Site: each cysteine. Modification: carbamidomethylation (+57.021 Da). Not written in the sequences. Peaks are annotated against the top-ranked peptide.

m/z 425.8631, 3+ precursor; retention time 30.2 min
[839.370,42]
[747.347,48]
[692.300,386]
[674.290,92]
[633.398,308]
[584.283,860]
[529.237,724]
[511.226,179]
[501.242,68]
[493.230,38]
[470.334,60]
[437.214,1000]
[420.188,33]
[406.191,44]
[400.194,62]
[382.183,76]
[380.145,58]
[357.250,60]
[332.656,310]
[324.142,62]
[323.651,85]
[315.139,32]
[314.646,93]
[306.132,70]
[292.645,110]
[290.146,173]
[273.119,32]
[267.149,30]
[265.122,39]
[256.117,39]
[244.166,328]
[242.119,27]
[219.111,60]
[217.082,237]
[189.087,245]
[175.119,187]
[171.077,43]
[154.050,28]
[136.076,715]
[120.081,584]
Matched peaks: {"437.214": "y(3)", "584.283": "y(4)", "529.237": "b(4)", "136.076": "immonium Y", "120.081": "immonium F", "692.300": "b(5)", "175.119": "y(1)", "511.226": "b(4)-H2O", "290.146": "y(2)", "292.645": "y(4)++", "674.290": "b(5)-H2O", "382.183": "b(3)-H2O", "501.242": "a(4)", "400.194": "b(3)", "219.111": "y(3)++", "747.347": "y(5)", "839.370": "b(6)", "265.122": "b(4)++", "256.117": "b(4)-H2O++", "420.188": "b(6)++", "273.119": "y(2)-NH3"}
Shortlist: {"ERNEYFFDR": "99%"}
Formula: C57H78N16O18
Explained intensity: 72%
Bonds covered: 6 of 8
Observed mass: 1274.567 Da
Order taken from the database: E1-N3

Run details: Sample conditions: run type: standard. The peptide ions were fragmented by HCD. The sample consists of synthetic peptides.